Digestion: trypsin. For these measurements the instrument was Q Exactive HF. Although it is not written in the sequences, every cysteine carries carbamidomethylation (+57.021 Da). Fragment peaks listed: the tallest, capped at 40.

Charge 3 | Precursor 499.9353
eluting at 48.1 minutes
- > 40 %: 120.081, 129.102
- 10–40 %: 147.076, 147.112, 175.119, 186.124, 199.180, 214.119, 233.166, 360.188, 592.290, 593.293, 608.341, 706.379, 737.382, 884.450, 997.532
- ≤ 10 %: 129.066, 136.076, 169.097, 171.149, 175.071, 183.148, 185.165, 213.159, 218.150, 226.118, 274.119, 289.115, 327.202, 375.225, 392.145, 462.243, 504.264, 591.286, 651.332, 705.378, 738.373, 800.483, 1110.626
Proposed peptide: SSNVLLFEDFKAK
Conf.: 50%
Other candidates: SSNVLIFEDFKAK (prob. 50%)
Measured neutral mass: 1496.784 Da
What each peak is for the leading candidate: 120.081: imm. F, 129.102: y1-H2O+, 147.076: a2+, 147.112: y1+, 175.071: b2+, 185.165: int(VL-CO), 186.124: int(NV-CO), 213.159: int(VL), 214.119: int(NV), 218.150: y2+, 289.115: b3+, 327.202: int(NVL), 360.188: y6-H2O++, 392.145: int(FED), 608.341: y5+, 737.382: y6+, 884.450: y7+, 997.532: y8+, 1110.626: y9+